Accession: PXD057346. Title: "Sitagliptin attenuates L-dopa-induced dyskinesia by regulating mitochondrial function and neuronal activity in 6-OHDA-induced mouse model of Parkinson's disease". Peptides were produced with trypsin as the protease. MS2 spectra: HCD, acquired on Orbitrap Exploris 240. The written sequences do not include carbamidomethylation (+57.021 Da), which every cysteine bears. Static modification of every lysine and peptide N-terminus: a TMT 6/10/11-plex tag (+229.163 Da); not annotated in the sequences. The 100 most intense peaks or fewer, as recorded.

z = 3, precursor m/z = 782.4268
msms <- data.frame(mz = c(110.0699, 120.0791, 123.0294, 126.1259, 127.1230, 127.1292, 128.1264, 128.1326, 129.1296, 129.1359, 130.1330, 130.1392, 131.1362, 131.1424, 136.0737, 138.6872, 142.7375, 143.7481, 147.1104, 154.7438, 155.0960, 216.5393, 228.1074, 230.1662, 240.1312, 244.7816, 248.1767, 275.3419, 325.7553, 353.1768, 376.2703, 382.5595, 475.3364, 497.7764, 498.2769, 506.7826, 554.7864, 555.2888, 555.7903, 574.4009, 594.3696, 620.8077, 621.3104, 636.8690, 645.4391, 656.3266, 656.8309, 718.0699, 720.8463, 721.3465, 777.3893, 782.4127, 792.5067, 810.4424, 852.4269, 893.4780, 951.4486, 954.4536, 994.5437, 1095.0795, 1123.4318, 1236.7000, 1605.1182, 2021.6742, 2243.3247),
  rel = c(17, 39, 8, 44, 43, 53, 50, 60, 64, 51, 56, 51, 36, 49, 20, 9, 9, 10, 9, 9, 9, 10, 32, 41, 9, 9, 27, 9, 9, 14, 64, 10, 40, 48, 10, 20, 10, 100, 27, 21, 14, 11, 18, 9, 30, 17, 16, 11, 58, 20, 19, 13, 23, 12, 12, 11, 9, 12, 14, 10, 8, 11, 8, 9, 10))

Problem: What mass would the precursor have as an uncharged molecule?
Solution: The expression (m/z − 1.00728) × 3 evaluates to 2344.259 Da.

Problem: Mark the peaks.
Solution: 555.2888 is b5++, 129.1296 is tag reporter, 376.2703 is y1+, 128.1326 is tag reporter, 720.8463 is b8++, 130.1330 is tag reporter, 127.1292 is tag reporter, 130.1392 is tag reporter, 129.1359 is tag reporter, 128.1264 is tag reporter, 131.1424 is tag reporter, 497.7764 is b4++, 126.1259 is tag reporter, 127.1230 is tag reporter, 230.1662 is tag ion, 475.3364 is y2+, 120.0791 is immonium F, 131.1362 is tag reporter, 645.4391 is y4+, 555.7903 is b5++ 13C, 792.5067 is y5+, 574.4009 is y3+, 136.0737 is immonium Y, 721.3465 is b8++ 13C, 777.3893 is b9++, 656.3266 is b7++, 656.8309 is b7++ 13C, 994.5437 is b4+, 1236.7000 is y9+, 620.8077 is b6++, 498.2769 is b4++ 13C

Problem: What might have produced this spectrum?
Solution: {"EKYDN(deam)MAELFAVVK": "very high, 99%"}

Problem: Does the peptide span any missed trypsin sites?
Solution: 1 (after K2).